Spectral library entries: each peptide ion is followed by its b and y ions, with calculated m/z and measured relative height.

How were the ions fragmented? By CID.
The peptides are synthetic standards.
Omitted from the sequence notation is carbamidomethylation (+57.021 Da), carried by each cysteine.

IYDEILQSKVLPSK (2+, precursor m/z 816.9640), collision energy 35
(234.145, 2) = y2; (277.155, 3) = b2; (331.198, 70) = y3; (392.182, 8) = b3
(444.282, 27) = y4; (500.314, 2) = y9^2; (521.224, 21) = b4; (543.350, 12) = y5
(545.793, 1) = b9^2; (556.856, 8) = y10^2; (595.327, 1) = b10^2; (621.377, 17) = y11^2
(634.308, 20) = b5; (651.869, 2) = b11^2; (671.445, 16) = y6; (678.890, 33) = y12^2
(700.395, 5) = b12^2; (747.392, 11) = b6; (758.477, 40) = y7; (760.422, 22) = y13^2
(875.451, 12) = b7; (886.536, 38) = y8; (962.483, 8) = b8; (999.620, 66) = y9
(1090.578, 8) = b9; (1112.704, 19) = y10; (1189.646, 36) = b10; (1241.746, 6) = y11
(1302.730, 100) = b11; (1356.773, 11) = y12; (1399.783, 1) = b12; (1486.815, 3) = b13

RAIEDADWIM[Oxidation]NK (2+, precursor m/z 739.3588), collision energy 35
(261.156, 1) = y2; (408.191, 3) = y3; (470.272, 2) = b4; (521.275, 1) = y4
(585.299, 9) = b5; (656.336, 1) = b6; (707.354, 100) = y5; (771.363, 20) = b7
(893.419, 6) = y7; (957.442, 6) = b8; (1008.445, 1) = y8; (1070.526, 11) = b9
(1217.562, 4) = b10; (1331.605, 2) = b11

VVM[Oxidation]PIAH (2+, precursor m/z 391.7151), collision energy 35
(156.077, 2) = y1; (199.144, 34) = b2; (227.114, 2) = y2; (292.647, 38) = y5^2
(340.198, 2) = y3; (342.181, 21) = y6^2; (346.180, 33) = b3; (437.251, 60) = y4
(584.286, 100) = y5; (627.353, 2) = b6; (683.354, 3) = y6

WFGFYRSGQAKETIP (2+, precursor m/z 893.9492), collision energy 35
(472.724, 4) = b7^2; (543.799, 2) = y10^2; (664.830, 2) = b11^2; (729.352, 5) = b12^2
(779.875, 7) = b13^2; (786.436, 1) = y7; (800.910, 2) = y14^2; (836.418, 100) = b14^2
(857.409, 6) = b6; (1001.463, 1) = b8; (1129.521, 4) = b9; (1200.558, 7) = b10
(1328.653, 1) = b11

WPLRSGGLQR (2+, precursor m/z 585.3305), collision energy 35
(175.119, 26) = y1; (284.139, 6) = b2; (303.178, 9) = y2; (349.193, 3) = b6^2
(377.703, 3) = b7^2; (387.222, 32) = y7^2; (397.223, 21) = b3; (416.262, 3) = y3
(434.245, 6) = b8^2; (443.764, 21) = y8^2; (473.283, 12) = y4; (492.291, 44) = y9^2
(498.275, 29) = b9^2; (530.305, 26) = y5; (553.325, 79) = b4; (617.337, 82) = y6
(640.357, 6) = b5; (697.378, 6) = b6; (754.399, 12) = b7; (773.438, 12) = y7
(867.484, 24) = b8; (886.522, 6) = y8; (995.542, 100) = b9

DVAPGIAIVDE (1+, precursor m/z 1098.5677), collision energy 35
(546.277, 2) = y5; (553.298, 4) = b6; (624.335, 7) = b7; (737.419, 24) = b8
(813.435, 100) = y8; (836.488, 39) = b9; (884.472, 23) = y9; (951.515, 14) = b10

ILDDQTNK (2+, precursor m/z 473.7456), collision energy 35
(227.175, 25) = b2; (261.156, 2) = y2; (342.202, 4) = b3; (362.203, 2) = y3
(417.204, 12) = y7^2; (457.229, 4) = b4; (490.262, 3) = y4; (585.288, 2) = b5
(605.289, 6) = y5; (686.336, 2) = b6; (720.316, 100) = y6; (800.378, 1) = b7
(833.400, 11) = y7

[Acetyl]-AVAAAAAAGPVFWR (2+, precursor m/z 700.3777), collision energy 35
(284.160, 2) = b3; (355.198, 4) = b4; (361.198, 7) = y2; (426.235, 9) = b5
(497.272, 22) = b6; (508.267, 9) = y3; (568.309, 55) = b7; (639.346, 75) = b8
(643.854, 2) = y13^2; (704.388, 3) = y5; (761.409, 100) = y6; (832.446, 18) = y7
(892.489, 4) = b11; (903.484, 7) = y8; (974.521, 3) = y9; (1039.557, 5) = b12
(1045.558, 1) = y10; (1225.636, 2) = b13

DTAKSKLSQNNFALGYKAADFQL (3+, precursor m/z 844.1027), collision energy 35
(260.160, 2) = y2; (407.229, 7) = y3; (416.214, 2) = b4; (503.246, 2) = b5
(522.256, 2) = y4; (537.283, 2) = b10^2; (593.293, 5) = y5; (594.304, 5) = b11^2
(631.341, 5) = b6; (664.330, 10) = y6; (667.839, 17) = b12^2; (672.353, 5) = y12^2
(703.357, 37) = b13^2; (729.375, 5) = y13^2; (744.425, 12) = b7; (759.899, 68) = b14^2
(786.396, 7) = y14^2; (788.410, 39) = b15^2; (792.425, 22) = y7; (869.942, 49) = b16^2
(893.942, 2) = y16^2; (933.989, 24) = b17^2; (950.484, 7) = y17^2; (955.488, 20) = y8
(959.516, 5) = b9; (969.508, 20) = b18^2; (1005.026, 56) = b19^2; (1012.510, 56) = y9
(1014.531, 12) = y18^2; (1058.047, 7) = y19^2; (1062.540, 88) = b20^2; (1073.559, 5) = b10
(1122.095, 5) = y20^2; (1125.594, 32) = y10; (1136.074, 100) = b21^2; (1157.613, 5) = y21^2
(1187.601, 2) = b11; (1196.631, 24) = y11; (1200.103, 34) = b22^2; (1343.699, 5) = y12

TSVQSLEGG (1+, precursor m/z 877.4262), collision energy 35
(375.187, 3) = y4; (416.214, 6) = b4; (462.219, 10) = y5; (503.246, 6) = b5
(590.278, 19) = y6; (616.330, 48) = b6; (689.346, 15) = y7; (745.373, 100) = b7
(802.394, 86) = b8

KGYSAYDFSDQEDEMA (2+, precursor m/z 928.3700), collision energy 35
(349.187, 1) = b3; (350.138, 3) = y3; (436.219, 1) = b4; (465.165, 2) = y4
(507.256, 6) = b5; (594.208, 3) = y5; (631.770, 2) = b11^2; (670.320, 21) = b6
(696.291, 5) = b12^2; (722.266, 9) = y6; (753.805, 19) = b13^2; (785.346, 21) = b7
(818.326, 100) = b14^2; (837.293, 22) = y7; (883.846, 89) = b15^2; (932.415, 5) = b8
(1019.447, 14) = b9; (1071.394, 11) = y9; (1134.474, 13) = b10; (1186.421, 10) = y10
(1262.532, 14) = b11; (1349.484, 7) = y11; (1391.575, 16) = b12; (1420.521, 2) = y12
(1506.602, 9) = b13; (1507.553, 7) = y13; (1635.645, 17) = b14

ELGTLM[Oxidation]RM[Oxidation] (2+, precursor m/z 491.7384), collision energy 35
(166.053, 6) = y1; (243.134, 7) = b2; (291.641, 3) = y4^2; (300.155, 2) = b3
(322.154, 35) = y2; (342.164, 12) = y5^2; (370.675, 50) = y6^2; (401.203, 5) = b4
(409.215, 2) = b7^2; (427.217, 5) = y7^2; (469.190, 100) = y3; (514.287, 3) = b5
(582.274, 64) = y4; (661.323, 2) = b6; (683.321, 6) = y5; (740.343, 37) = y6
(817.424, 5) = b7